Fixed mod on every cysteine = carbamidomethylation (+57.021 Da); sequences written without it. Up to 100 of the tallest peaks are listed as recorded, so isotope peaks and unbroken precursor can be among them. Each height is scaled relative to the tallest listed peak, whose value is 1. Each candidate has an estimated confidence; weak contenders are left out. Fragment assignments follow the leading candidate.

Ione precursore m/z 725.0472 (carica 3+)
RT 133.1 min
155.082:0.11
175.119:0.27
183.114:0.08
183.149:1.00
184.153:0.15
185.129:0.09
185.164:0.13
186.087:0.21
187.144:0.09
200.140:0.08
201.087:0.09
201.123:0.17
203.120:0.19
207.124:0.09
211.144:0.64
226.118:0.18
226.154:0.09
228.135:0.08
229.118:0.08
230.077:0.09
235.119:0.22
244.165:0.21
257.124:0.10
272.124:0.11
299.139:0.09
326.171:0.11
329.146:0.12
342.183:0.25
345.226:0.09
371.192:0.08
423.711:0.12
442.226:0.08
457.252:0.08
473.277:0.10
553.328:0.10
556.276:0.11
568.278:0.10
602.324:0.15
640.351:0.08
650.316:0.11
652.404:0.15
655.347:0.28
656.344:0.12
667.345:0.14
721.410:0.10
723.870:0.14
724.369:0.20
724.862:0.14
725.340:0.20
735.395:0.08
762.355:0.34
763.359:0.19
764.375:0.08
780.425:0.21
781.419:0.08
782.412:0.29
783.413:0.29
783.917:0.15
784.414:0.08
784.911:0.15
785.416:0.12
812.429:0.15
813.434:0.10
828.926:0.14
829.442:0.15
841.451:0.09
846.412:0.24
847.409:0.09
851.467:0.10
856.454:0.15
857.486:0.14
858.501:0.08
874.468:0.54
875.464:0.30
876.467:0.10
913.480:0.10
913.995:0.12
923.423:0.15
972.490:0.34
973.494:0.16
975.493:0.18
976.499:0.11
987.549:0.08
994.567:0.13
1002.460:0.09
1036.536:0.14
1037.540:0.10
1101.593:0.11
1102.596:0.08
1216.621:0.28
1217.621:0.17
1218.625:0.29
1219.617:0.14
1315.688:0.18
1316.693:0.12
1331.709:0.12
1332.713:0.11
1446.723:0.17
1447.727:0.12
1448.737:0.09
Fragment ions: {"175.119": "y1 +R", "846.412": "y8", "423.711": "y8++", "201.087": "b2 +AE", "272.124": "b3 +A", "371.192": "b4 +V", "457.252": "y5-CH4SO", "782.412": "y8-CH4SO", "994.567": "y10-CH4SO", "783.413": "y8-CH4SO isotope", "784.414": "y8-CH4SO 2nd isotope", "847.409": "y8 isotope"}
Plausible peptides: {"AEAVVVEGVGGFIVPLDM(ox)GAAR": 0.90}
Chemical formula: C96H157N25O30S; Precursor error: -2.4 ppm; Share of listed intensity explained: 12%; Bond coverage: 5 of 21; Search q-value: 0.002; Source protein: ATP-dependent dethiobiotin synthetase BioD (bioD, Q1LS74)
Probably co-isolated: KPEVVVCYLATAPHIFVPICEQLGR, 4+, precursor 724.89. Ions: b2 226.154, y3 345.226, y5 602.324, b6 652.404, y6 762.355, b7 812.429, y8 972.490, b8 975.493, y10 1218.625, b12 1331.709

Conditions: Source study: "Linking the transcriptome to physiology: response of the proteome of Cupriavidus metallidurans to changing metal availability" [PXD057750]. The analysed material came from Cupriavidus metallidurans CH34. Sample details: medium: Tris-buffered mineral salt medium with sodium gluconate. Protease: trypsin. Instrument = Orbitrap Exploris 480; fragmentation = HCD.